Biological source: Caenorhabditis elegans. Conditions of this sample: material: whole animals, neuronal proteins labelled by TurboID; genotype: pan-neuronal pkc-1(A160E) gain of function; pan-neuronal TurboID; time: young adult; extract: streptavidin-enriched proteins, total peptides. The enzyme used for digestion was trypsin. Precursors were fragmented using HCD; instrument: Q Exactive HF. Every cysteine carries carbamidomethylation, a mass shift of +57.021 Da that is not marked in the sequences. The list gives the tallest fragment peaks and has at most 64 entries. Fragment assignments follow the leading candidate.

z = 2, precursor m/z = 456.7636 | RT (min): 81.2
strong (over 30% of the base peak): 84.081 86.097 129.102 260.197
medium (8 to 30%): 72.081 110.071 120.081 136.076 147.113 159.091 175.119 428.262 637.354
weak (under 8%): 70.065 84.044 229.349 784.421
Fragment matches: y1 at 147.113, y2 at 260.197, y5 at 637.354, y6 at 784.421, y1-H2O at 129.102, immonium V at 72.081, immonium K-NH3 at 84.081, immonium L/I at 86.097, immonium F at 120.081, immonium Y at 136.076
Candidates:
- KFYVDLK | almost certain, 99%
PTMs: none
Chemical formula: C45H69N9O11
Theoretical neutral mass: 911.5117 Da
Mass error: +1.1 ppm
Matched intensity: 88%
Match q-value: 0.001
Stretches of unproven order: Y3-D5